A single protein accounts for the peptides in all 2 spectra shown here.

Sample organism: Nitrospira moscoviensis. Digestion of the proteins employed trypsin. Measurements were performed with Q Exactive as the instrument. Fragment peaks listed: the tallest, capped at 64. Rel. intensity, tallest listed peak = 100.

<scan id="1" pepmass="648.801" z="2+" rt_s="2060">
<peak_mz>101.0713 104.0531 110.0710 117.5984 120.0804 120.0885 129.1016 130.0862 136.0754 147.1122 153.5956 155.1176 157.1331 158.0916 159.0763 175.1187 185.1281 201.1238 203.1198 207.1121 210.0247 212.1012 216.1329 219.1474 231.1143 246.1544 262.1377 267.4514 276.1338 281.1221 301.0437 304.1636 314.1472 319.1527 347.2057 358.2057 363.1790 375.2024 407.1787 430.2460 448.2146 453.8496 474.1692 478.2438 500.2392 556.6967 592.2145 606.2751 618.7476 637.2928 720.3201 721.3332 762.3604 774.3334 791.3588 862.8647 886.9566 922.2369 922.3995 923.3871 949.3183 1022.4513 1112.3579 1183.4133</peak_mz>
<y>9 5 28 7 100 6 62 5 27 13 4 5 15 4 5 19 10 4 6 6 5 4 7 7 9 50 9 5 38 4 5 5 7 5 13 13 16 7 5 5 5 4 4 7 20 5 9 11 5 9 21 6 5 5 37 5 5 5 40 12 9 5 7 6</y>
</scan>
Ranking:
* AGFVMANSASDAR (prob. 99%)
Peak identities:
a2+	101.0713
imm(M)	104.0531
imm(F)	120.0804
y1-NH3+	158.0916
internal-SA	159.0763
y1+	175.1187
internal-VM-CO	203.1198
internal-VM	231.1143
y2+	246.1544
b3+	276.1338
internal-GFV	304.1636
a4+	347.2057
b4+	375.2024
y4+	448.2146
y6+	606.2751
y7+	720.3201
y8-NH3+	774.3334
y8+	791.3588
y9+	922.3995

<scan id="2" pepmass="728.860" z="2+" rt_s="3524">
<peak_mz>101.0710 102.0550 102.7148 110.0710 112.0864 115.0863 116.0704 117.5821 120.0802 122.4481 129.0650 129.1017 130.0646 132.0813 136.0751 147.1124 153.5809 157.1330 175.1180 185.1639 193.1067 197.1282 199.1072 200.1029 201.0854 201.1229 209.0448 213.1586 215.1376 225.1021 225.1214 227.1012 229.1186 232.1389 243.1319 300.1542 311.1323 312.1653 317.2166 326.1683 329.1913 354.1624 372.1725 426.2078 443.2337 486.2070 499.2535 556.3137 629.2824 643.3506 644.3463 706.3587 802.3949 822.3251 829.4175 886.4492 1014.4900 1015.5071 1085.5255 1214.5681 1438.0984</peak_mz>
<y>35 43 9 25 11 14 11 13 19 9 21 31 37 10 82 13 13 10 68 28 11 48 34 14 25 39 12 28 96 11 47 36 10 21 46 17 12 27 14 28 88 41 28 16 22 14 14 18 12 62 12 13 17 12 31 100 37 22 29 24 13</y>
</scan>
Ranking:
* EIEAQGWSLNPGR (prob. 99%)
Peak identities:
imm(Q)	101.0710
a1+	102.0550
imm(R-NH3)	112.0864
y1+	175.1180
internal-AQ	200.1029
internal-EA	201.0854
internal-SL	201.1229
a2+	215.1376
b2-H2O+	225.1214
y2+	232.1389
b2+	243.1319
y3-NH3+	312.1653
y3+	329.1913
b3-H2O+	354.1624
b3+	372.1725
y4-NH3+	426.2078
y4+	443.2337
y9-NH3++	499.2535
y5+	556.3137
y6+	643.3506
y7+	829.4175
y8+	886.4492
b9+	1014.4900
y10+	1085.5255
y11+	1214.5681

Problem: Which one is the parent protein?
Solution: site-specific DNA-methyltransferase (adenine-specific) (NITMOv2_1459, A0A0K2GA90).

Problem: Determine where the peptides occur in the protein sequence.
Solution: AGFVMANSASDAR (334-346), EIEAQGWSLNPGR (486-498).

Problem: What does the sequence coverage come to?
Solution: The peptides cover 26 of the 548 residues, i.e. 5%.